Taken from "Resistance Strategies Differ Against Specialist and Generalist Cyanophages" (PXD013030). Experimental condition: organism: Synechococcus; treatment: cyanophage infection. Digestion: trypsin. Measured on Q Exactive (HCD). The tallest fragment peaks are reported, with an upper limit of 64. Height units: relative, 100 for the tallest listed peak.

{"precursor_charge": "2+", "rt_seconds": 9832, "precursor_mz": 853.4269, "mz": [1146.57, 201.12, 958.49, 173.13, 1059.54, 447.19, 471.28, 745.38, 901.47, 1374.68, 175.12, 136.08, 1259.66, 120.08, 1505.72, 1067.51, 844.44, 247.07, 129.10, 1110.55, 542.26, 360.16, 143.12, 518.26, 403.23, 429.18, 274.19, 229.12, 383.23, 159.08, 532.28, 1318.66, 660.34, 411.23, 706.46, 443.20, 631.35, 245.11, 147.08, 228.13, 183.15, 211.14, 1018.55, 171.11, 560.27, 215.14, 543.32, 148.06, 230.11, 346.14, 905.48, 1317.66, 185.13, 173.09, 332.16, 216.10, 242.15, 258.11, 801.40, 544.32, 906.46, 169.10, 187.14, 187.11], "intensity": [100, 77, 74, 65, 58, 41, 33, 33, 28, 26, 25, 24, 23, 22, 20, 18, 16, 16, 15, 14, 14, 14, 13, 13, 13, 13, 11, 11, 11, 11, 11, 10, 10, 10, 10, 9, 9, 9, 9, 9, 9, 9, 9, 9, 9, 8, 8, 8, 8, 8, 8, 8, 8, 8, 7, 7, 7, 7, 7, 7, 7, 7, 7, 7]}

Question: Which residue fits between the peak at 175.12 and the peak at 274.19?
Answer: A residue mass of 99.07, that of valine (V), matches the observed gap of 99.07.

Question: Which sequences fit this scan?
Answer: TVMDLSTGGVNLDEVR (0.99)

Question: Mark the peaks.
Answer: 175.12 is y1, 274.19 is y2, 403.23 is y3, 518.26 is y4, 631.35 is y5, 745.38 is y6, 901.47 is y8, 958.49 is y9, 1059.54 is y10, 1146.57 is y11, 1259.66 is y12, 1374.68 is y13, 1505.72 is y14, 201.12 is b2, 332.16 is b3, 447.19 is b4, 560.27 is b5, 429.18 is b4-H2O, 542.26 is b5-H2O, 173.13 is a2, 532.28 is a5, 159.08 is TG internal, 216.10 is TGG internal, 228.13 is NL internal, 229.12 is DL internal, 247.07 is MD internal, 346.14 is VMD internal, 360.16 is MDL internal

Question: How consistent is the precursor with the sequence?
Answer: Compared with the calculated m/z (853.4249), the error amounts to +2.3 ppm.

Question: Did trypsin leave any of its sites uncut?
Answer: There are none.